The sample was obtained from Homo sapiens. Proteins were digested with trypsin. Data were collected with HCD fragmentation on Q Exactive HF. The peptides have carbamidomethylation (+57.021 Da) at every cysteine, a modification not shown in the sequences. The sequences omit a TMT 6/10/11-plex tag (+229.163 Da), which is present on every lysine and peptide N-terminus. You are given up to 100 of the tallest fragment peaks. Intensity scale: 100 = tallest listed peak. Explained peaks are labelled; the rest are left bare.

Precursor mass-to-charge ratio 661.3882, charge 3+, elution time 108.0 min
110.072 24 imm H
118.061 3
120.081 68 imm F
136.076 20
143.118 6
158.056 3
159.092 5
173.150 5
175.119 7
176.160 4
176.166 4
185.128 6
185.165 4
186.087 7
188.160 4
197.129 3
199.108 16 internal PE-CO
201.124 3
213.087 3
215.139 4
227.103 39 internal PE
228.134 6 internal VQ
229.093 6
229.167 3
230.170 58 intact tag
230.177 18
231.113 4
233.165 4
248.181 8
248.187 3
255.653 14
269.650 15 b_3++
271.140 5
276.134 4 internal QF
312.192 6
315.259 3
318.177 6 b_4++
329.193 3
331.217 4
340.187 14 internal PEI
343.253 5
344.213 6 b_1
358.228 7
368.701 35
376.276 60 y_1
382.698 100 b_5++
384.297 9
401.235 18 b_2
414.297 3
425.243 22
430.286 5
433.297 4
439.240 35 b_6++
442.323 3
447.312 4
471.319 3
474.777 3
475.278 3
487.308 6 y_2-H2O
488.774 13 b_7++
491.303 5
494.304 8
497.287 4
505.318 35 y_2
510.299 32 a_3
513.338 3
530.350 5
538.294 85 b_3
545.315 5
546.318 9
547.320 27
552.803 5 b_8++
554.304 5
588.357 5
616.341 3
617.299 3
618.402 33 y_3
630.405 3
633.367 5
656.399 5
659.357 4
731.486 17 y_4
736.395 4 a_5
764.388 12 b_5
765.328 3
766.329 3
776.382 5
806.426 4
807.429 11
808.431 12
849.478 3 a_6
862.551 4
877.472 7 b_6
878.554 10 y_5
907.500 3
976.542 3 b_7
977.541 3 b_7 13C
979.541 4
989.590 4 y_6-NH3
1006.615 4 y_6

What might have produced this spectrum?
NGHPEIVQFLLEK [0.99]

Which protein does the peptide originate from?
NAD-capped RNA hydrolase NUDT12 (NUDT12, Q9BQG2), residues 56 to 68.